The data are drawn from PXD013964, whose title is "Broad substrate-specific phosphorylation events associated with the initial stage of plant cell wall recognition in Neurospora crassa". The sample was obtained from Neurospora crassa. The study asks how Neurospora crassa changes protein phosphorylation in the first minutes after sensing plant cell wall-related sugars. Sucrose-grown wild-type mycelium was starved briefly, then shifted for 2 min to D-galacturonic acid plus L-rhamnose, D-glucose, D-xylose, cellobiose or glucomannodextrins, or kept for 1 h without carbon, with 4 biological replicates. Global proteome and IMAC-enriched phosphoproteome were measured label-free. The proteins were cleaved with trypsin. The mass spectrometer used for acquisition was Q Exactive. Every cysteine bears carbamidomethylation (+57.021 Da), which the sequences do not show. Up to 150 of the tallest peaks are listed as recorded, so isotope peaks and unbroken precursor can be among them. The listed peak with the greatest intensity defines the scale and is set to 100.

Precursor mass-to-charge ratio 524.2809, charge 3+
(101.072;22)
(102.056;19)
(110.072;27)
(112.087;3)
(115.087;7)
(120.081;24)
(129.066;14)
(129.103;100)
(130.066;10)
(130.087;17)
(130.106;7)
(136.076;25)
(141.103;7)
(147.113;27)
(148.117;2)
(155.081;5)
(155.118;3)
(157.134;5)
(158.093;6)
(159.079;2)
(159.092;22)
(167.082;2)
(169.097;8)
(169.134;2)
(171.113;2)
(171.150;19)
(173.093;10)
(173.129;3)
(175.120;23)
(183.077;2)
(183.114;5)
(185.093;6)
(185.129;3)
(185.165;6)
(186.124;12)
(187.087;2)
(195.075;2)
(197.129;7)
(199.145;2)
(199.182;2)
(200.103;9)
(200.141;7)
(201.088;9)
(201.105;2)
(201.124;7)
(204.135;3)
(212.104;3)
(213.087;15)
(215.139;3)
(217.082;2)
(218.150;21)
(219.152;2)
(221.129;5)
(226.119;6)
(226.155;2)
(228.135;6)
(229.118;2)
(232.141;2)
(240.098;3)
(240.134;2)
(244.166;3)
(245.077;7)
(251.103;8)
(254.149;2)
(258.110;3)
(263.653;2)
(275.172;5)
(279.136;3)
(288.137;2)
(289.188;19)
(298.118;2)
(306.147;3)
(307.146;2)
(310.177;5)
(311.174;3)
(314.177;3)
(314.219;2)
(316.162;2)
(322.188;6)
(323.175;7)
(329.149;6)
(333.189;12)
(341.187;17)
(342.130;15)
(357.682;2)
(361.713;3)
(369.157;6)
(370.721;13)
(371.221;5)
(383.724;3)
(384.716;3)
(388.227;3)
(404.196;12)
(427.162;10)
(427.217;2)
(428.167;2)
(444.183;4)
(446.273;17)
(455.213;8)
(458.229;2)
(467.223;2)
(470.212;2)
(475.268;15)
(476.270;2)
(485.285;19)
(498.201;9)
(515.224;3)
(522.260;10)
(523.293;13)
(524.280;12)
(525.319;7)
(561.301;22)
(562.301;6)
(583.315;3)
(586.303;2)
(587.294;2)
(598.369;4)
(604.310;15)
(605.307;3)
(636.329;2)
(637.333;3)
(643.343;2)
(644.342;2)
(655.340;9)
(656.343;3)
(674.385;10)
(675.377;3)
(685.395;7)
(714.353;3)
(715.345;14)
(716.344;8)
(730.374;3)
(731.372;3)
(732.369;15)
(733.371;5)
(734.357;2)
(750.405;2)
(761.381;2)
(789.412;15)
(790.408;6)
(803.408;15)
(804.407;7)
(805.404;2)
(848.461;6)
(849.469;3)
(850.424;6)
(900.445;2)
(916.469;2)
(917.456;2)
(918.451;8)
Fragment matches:
147.11,y1
218.15,y2
289.19,y3
475.27,y4
604.31,y5
732.37,y6
803.41,y7
186.12,b2
314.22,b3
263.65,b5++
655.34,b6
384.72,b7++
129.10,y1-H2O
130.09,y1-NH3
200.14,y2-H2O
201.12,y2-NH3
586.30,y5-H2O
714.35,y6-H2O
715.35,y6-NH3
357.68,y6-H2O++
169.10,b2-NH3
637.33,b6-H2O
524.28,precursor+++
329.15,int AQE
342.13,int PDE
455.21,int PDEL
515.22,int AQEW
101.07,Q immonium
102.06,E immonium
159.09,W immonium
130.11,y1-H2O 13C
148.12,y1 13C
219.15,y2 13C
476.27,y4 13C
656.34,b6 13C
716.34,y6-NH3 13C
733.37,y6 13C
804.41,y7 13C
805.40,y7 13C2
Leading candidate: GKKPDELAQEWAAK
Estimated probability: 99%
Other contenders: none close
PTMs: none
Theoretical neutral mass: 1569.8151 Da
Explained intensity: 40%
Species: Neurospora crassa
Neutral mass: 1569.821 Da
Residues the ladder does not order: G1-K2, P4-D5